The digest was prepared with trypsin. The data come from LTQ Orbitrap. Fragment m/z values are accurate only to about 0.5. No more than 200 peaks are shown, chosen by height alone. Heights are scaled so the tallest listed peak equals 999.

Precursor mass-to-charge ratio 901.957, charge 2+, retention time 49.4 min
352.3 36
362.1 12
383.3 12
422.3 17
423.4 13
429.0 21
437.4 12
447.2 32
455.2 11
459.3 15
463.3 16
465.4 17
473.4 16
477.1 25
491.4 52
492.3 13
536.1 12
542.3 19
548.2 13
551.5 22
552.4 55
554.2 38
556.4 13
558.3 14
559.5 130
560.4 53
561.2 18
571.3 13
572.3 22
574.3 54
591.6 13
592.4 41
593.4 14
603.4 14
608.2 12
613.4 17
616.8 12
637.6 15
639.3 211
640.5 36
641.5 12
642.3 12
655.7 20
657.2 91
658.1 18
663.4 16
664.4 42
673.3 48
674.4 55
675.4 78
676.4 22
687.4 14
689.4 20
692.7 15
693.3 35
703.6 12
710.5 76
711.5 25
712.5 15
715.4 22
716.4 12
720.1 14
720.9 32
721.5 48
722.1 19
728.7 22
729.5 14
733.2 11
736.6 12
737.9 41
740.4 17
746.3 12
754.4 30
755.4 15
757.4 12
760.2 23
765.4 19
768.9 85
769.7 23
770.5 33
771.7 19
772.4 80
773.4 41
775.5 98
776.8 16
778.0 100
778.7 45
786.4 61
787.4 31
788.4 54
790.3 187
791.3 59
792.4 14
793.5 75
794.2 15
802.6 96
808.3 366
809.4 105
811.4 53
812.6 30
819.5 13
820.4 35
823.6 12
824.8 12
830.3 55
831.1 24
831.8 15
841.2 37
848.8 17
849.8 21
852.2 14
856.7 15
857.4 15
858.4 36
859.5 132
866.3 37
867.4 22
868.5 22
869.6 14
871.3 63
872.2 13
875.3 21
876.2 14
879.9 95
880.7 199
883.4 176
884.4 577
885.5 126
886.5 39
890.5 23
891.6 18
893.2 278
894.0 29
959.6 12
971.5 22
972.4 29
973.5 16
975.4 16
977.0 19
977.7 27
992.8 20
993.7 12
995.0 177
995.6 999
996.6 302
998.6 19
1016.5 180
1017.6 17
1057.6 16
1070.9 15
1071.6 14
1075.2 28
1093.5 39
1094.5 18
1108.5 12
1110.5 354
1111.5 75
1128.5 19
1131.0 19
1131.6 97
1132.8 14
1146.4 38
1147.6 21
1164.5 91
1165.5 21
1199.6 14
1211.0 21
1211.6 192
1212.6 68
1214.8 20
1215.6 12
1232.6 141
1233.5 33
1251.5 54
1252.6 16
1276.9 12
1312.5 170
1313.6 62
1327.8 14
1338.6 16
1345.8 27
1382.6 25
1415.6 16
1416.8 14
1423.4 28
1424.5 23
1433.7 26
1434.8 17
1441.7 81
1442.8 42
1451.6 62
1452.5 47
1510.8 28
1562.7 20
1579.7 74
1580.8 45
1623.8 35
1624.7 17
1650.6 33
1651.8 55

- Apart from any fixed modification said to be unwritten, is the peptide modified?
  Yes, report a heavy SILAC label on K17.

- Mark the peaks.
  995.6  y10
808.3  b7
1110.5  y11
996.6  y10 isotope
893.2  parent-H2O 2+
639.3  y6
1211.6  y12
790.3  b7-H2O
1312.5  y13
809.4  b7 isotope
778.0  y15 2+
657.2  y13 2+
1164.5  b11
768.9  y15-H2O 2+
1441.7  y14
710.5  y7
793.5  y8-H2O
1111.5  y11 isotope
1579.7  b15
1212.6  y12 isotope
1313.6  y13 isotope
1451.6  b14
791.3  b7-H2O isotope
552.4  y5
574.3  b5-H2O
1251.5  b12
811.4  y8
491.4  b4
1452.5  b14 isotope
1580.8  b15 isotope
1442.8  y14 isotope
352.3  y3
640.5  y6 isotope
812.6  y8 isotope
1433.7  b14-H2O
711.5  y7 isotope
1165.5  b11 isotope
1434.8  b14-H2O isotope
1252.6  b12 isotope
492.3  b4 isotope

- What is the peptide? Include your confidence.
  * TFIETTDPSTASSLQAK(+6.02)	0.99